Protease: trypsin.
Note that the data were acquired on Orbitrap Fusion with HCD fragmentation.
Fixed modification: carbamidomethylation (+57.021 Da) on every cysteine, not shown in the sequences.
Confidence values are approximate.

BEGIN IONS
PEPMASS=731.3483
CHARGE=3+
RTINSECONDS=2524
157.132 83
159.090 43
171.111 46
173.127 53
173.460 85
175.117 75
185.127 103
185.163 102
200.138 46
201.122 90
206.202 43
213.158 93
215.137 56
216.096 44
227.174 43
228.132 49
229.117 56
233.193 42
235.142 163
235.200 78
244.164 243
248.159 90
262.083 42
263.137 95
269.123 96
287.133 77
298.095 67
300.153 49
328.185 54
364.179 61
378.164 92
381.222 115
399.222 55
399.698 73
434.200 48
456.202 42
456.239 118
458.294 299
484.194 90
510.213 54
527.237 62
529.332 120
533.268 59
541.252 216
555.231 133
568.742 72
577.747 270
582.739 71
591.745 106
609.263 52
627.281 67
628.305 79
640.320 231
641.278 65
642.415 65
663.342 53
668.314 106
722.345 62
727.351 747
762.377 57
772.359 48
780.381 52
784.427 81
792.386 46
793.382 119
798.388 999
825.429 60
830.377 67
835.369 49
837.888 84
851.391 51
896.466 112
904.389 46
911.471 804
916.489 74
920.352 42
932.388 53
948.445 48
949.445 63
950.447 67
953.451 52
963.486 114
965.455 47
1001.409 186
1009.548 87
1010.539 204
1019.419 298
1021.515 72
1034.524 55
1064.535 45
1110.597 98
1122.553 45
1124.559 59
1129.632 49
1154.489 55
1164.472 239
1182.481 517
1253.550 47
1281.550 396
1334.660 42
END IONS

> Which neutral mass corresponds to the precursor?
The value is 2191.023 Da, the product of (m/z − 1.00728) and 3.

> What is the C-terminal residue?
K (lysine).

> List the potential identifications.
{"VYDLHGSCSYVLASVCHPK": 0.99}

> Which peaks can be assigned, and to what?
244.164 y2, 381.222 y3, 541.252 y4, 640.320 y5, 727.351 y6, 364.179 y6^2, 798.388 y7, 399.698 y7^2, 911.471 y8, 456.239 y8^2, 1010.539 y9, 851.391 y15^2, 263.137 b2, 378.164 b3, 628.305 b5, 772.359 b7, 932.388 b8, 1019.419 b9, 510.213 b9^2, 1182.481 b10, 591.745 b10^2, 1281.550 b11, 641.278 b11^2, 780.381 y7-H2O, 1001.409 b9-H2O, 1164.472 b10-H2O, 582.739 b10-H2O^2, 235.142 a2, 904.389 a8, 1154.489 a10, 1253.550 a11, 157.132 int LA-CO, 185.127 int LA, 185.163 int VL-CO, 201.122 int DL-CO, 213.158 int VL, 229.117 int DL, 298.095 int CH, 484.194 int SVCH

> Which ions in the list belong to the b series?
b2, b3, b5, b7, b8, b9, b10 and b11.

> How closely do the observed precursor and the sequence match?
Calc. m/z 731.3470, error +1.8 ppm.

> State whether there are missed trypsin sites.
No.

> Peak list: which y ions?
y2, y3, y4, y5, y6, y7, y8, y9 and y15.